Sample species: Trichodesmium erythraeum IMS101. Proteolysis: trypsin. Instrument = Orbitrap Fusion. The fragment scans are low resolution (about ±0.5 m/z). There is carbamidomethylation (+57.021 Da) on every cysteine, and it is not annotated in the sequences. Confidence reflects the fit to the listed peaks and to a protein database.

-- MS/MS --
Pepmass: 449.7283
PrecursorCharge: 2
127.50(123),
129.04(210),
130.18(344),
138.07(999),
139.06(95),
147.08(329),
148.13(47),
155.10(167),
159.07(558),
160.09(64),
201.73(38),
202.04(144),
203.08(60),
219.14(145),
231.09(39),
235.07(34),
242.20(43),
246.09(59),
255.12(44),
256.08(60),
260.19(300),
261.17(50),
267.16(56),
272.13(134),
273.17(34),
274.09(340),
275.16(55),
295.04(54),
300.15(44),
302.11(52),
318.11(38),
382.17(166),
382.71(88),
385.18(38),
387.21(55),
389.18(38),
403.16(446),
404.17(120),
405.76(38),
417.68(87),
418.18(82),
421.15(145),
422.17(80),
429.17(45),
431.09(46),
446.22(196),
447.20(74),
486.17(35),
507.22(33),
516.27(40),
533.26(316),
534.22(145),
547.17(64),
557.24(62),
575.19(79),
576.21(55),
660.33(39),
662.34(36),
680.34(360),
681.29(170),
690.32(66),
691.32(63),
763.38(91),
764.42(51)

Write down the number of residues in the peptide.
The peptide is 7 residues long.

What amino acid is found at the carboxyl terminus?
Lysine (K)

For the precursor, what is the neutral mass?
That works out to 897.442 Da: (m/z − 1.00728) × 2.

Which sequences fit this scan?
AM(ox)FSWLK
Chance of being right: 99%

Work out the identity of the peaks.
147.08 (y1); 260.19 (y2); 446.22 (y3); 533.26 (y4); 267.16 (y4++); 680.34 (y5); 219.14 (b2); 129.04 (y1-H2O); 242.20 (y2-H2O); 429.17 (y3-NH3); 516.27 (y4-NH3); 662.34 (y5-H2O); 202.04 (b2-NH3); 159.07 (imm W); 447.20 (y3 13C); 534.22 (y4 13C); 681.29 (y5 13C)